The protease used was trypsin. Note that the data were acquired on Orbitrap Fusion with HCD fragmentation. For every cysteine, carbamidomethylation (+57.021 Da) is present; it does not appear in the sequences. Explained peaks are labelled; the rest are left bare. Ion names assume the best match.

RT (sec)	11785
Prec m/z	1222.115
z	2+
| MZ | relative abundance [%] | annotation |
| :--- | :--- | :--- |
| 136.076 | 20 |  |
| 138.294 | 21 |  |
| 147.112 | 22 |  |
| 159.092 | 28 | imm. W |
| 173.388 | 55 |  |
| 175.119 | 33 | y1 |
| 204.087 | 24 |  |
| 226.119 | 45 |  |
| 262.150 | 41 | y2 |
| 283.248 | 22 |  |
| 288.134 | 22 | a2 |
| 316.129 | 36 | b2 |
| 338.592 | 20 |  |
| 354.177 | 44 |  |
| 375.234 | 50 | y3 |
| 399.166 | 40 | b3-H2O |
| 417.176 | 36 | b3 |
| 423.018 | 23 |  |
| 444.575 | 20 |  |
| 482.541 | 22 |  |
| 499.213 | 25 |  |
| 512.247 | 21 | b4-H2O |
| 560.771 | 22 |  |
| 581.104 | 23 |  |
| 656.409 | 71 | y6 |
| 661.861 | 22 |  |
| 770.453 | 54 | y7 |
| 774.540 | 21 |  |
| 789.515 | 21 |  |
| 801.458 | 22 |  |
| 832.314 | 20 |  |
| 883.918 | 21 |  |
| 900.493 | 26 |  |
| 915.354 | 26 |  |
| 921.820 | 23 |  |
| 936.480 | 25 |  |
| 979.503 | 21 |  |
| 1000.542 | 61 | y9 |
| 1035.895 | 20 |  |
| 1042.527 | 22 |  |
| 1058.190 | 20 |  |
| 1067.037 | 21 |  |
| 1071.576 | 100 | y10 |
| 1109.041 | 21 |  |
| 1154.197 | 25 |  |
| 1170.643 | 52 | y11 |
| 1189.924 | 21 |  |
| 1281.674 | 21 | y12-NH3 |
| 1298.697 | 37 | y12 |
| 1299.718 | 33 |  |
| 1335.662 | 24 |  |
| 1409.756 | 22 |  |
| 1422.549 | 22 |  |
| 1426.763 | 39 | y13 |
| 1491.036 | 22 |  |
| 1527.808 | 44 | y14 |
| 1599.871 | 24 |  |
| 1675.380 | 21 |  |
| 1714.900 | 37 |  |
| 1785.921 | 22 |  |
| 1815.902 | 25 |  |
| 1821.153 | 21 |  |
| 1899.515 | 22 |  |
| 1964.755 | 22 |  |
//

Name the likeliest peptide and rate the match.
WETIEAWTQQVATENPALISR [99%]

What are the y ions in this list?
y1, y2, y3, y6, y7, y9, y10, y11, y12, y13 and y14.